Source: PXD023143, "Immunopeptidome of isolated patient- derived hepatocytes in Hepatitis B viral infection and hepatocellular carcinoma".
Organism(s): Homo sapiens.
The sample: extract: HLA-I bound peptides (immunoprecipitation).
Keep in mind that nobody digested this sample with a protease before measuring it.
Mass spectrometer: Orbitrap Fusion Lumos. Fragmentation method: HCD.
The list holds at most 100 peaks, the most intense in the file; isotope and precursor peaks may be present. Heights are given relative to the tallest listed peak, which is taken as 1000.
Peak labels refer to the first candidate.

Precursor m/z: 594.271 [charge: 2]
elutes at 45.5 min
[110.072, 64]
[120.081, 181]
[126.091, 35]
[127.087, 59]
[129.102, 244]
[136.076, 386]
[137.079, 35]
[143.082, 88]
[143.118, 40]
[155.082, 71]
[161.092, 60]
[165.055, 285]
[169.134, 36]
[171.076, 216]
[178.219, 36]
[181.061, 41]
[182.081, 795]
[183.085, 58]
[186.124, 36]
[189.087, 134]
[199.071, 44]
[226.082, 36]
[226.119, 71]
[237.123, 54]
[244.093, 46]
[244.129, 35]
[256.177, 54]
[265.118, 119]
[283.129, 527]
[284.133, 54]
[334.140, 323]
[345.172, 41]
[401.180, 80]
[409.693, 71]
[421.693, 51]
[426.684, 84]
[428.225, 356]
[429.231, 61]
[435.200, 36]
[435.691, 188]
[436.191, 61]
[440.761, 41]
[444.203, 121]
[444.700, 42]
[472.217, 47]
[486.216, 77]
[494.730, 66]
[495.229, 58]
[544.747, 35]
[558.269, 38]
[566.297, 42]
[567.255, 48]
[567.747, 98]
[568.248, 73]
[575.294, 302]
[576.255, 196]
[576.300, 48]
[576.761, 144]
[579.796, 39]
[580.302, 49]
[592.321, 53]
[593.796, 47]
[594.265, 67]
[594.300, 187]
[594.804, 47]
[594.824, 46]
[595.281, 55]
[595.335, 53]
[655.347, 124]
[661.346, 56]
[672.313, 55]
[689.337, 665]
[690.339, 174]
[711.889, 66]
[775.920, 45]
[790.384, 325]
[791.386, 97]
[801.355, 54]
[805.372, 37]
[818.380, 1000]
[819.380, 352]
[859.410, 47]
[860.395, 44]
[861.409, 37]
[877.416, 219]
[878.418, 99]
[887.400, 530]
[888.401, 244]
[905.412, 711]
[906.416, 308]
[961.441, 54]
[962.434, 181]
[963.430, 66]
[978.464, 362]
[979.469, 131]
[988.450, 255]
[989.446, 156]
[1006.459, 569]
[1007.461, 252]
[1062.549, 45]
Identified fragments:
182.081	y1
283.129	y2
256.177	b2
428.225	b4
575.294	b5
689.337	b6
345.172	b6^2
818.380	b7
409.693	b7^2
905.412	b8
1006.459	b9
265.118	y2-H2O
558.269	b5-NH3
672.313	b6-NH3
801.355	b7-NH3
401.180	b7-NH3^2
887.400	b8-H2O
444.203	b8-H2O^2
988.450	b9-H2O
494.730	b9-H2O^2
661.346	a6
790.384	a7
877.416	a8
978.464	a9
161.092	internal ST-CO
171.076	internal ST-H2O
189.087	internal ST
226.082	internal NE-H2O
244.093	internal NE
120.081	imm F
136.076	imm Y
137.079	imm Y iso1
183.085	y1 iso1
284.133	y2 iso1
429.231	b4 iso1
444.700	b8-H2O^2 iso1
495.229	b9-H2O^2 iso1
576.300	b5 iso1
690.339	b6 iso1
791.386	a7 iso1
819.380	b7 iso1
878.418	a8 iso1
888.401	b8-H2O iso1
906.416	b8 iso1
979.469	a9 iso1
989.446	b9-H2O iso1
1007.461	b9 iso1
Best candidate: RVGDFNESTY 0.99
Modifications: none | Share of listed intensity explained: 72% | Protein: Beta-ureidopropionase (UPB1, Q9UBR1) | Protein positions: 201-210 | Protein's organism: Homo sapiens | Observed mass: 1186.527 Da | Residues the ladder does not order: R1-V2, G3-D4